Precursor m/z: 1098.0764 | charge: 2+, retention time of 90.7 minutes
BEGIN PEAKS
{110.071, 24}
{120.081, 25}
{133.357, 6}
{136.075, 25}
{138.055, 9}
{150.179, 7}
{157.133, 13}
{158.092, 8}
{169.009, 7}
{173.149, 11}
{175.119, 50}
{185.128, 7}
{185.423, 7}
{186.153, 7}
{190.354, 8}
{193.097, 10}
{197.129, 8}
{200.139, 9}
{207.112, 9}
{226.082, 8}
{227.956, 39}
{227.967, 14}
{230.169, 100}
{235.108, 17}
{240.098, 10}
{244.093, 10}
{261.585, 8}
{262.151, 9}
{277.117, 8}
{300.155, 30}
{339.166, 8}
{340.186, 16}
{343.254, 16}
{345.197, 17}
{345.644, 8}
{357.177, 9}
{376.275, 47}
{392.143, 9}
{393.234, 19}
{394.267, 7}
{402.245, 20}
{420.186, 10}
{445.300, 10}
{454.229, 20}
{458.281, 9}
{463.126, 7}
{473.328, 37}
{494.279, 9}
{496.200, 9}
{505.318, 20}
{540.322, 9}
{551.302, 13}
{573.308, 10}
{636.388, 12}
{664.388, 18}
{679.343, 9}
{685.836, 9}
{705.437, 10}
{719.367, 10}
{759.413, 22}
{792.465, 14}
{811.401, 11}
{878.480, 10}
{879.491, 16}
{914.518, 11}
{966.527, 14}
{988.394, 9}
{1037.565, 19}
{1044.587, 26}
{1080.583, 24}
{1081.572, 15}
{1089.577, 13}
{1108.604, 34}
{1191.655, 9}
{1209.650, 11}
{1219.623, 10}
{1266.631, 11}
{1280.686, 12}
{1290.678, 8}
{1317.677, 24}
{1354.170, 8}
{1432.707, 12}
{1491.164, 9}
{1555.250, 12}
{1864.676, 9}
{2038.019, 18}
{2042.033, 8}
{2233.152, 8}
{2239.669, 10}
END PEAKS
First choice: (+229.16)-YTGLVDASDN(+0.98)IGALLAESR
Probability correct: 0.70
Other contenders: none
Assignments: Imm-Y = 136.08; y1-NH3 = 158.09; y1 = 175.12; tag ion = 230.17; y2 = 262.15; b1 = 393.23; b2 = 494.28; b3 = 551.30; a4 = 636.39; b4 = 664.39; b6 = 878.48; y13 = 1317.68; y14 = 1432.71

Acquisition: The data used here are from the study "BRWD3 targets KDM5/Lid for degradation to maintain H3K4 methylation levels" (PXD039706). Sample from Drosophila melanogaster. The study asks how the Cul4-DDB1 substrate receptor BRWD3 controls H3K4 methylation in Drosophila. Anti-HA immunoprecipitates from embryos expressing BRWD3-HA and from Oregon-R control embryos (three biological replicates each) were TMT-labelled, pooled and analysed together to find BRWD3 interactors. Sample conditions: material: embryos; time: 18-24 h after egg laying; extract: anti-HA immunoprecipitation; mixed conditions: BRWD3-HA IP and Oregon-R control IP, 3 replicates each. Proteolysis was carried out with trypsin. Acquisition: HCD on Orbitrap Fusion.